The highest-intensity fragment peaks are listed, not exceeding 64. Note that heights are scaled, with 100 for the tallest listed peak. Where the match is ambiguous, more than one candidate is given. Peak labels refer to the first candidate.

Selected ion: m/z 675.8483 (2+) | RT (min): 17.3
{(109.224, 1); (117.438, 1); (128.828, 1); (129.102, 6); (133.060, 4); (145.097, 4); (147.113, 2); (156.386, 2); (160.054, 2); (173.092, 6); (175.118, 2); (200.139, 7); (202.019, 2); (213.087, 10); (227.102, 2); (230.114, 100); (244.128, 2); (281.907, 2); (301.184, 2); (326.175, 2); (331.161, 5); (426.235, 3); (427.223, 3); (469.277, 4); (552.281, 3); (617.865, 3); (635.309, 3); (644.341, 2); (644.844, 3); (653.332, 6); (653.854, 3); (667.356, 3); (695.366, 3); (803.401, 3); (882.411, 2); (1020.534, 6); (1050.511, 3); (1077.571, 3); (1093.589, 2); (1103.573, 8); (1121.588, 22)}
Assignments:
133.060 y1 +N
230.114 y2 +P
331.161 y3 +T
1050.511 y10
200.139 b2 +AK
301.184 b3 +T
469.277 b5 +PA
695.366 b7 +PE
1020.534 b10 +PDL
1121.588 b11 +T
213.087 y2-NH3
426.235 y4-H2O
427.223 y4-NH3
1103.573 b11-H2O
1093.589 a11
227.102 internal PE
Rank 1: AKTPAPEPDLTPN (99%)
PTMs: none | Theoretical neutral mass: 1349.6827 Da | Matched intensity: 73% | Backbone bonds with an ion: 7 of 12 | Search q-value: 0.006 | Protein match: Developmental pluripotency associated 2 L homeolog isoform X1 (dppa2.L, A0A8J0U3V4) | Taxon: Xenopus laevis | Order not shown by the fragments: A1-K2, P4-A5, P6-E7, P8-L10

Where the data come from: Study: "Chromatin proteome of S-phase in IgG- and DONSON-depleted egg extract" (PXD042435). Species of origin: Xenopus laevis. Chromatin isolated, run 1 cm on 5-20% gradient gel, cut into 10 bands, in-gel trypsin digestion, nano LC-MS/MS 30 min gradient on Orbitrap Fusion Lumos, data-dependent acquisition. Sample details: material: egg extract replicating chromatin; fraction: band 10. The proteins had been digested by trypsin. Acquisition was done on Orbitrap Fusion Lumos.